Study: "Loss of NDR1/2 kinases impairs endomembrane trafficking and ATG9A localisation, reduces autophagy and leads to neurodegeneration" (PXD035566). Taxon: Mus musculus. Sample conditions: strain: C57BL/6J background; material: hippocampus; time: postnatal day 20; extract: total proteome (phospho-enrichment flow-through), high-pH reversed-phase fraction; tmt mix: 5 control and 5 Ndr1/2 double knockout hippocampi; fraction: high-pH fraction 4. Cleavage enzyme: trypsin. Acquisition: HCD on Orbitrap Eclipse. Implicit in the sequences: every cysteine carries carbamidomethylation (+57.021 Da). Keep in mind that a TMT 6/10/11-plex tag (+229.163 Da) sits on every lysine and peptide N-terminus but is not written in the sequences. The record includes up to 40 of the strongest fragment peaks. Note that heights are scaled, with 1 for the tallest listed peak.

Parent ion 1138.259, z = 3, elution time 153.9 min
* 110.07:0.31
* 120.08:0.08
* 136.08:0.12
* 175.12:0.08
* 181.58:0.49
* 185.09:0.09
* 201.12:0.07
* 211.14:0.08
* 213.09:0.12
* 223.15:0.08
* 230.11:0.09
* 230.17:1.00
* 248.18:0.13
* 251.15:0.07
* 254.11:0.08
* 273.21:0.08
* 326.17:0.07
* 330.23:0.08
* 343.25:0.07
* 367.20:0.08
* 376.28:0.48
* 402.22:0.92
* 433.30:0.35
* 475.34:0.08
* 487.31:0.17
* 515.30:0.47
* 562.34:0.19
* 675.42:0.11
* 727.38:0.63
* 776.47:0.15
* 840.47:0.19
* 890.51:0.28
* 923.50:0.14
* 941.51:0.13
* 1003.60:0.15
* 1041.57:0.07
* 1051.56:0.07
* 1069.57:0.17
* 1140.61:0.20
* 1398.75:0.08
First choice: GDIPDLTQAPSSLM[+15.9949]ETLEQHLNTLEGK isolated at M+1
ID confidence: 70%
Other possibilities: GDIPDLTQAPSSLM[+15.9949]ETLEQ[+0.9840]HLNTLEGK, 15%
The extra dalton could be deamidation or an isotope peak.
Species: Mus musculus
Measured neutral mass: 3411.755 Da (M+1 peak)
Marked peaks, taking the likeliest candidate:
* 110.07:0.31 = imm. H
* 120.08:0.08 = unknown
* 136.08:0.12 = unknown
* 175.12:0.08 = unknown
* 181.58:0.49 = unknown
* 185.09:0.09 = PS internal
* 201.12:0.07 = SL internal
* 211.14:0.08 = IP internal
* 213.09:0.12 = PD internal
* 223.15:0.08 = HL-CO internal
* 230.11:0.09 = TQ internal
* 230.17:1.00 = tag ion
* 248.18:0.13 = unknown
* 251.15:0.07 = HL internal
* 254.11:0.08 = unknown
* 273.21:0.08 = unknown
* 326.17:0.07 = DIP internal
* 330.23:0.08 = unknown
* 343.25:0.07 = unknown
* 367.20:0.08 = unknown
* 376.28:0.48 = y1
* 402.22:0.92 = b2
* 433.30:0.35 = y2
* 475.34:0.08 = unknown
* 487.31:0.17 = a3
* 515.30:0.47 = b3
* 562.34:0.19 = y3
* 675.42:0.11 = y4
* 727.38:0.63 = b5
* 776.47:0.15 = y5
* 840.47:0.19 = b6
* 890.51:0.28 = y6
* 923.50:0.14 = b7-H2O
* 941.51:0.13 = b7
* 1003.60:0.15 = y7
* 1041.57:0.07 = a8
* 1051.56:0.07 = b8-H2O
* 1069.57:0.17 = b8
* 1140.61:0.20 = b9
* 1398.75:0.08 = unknown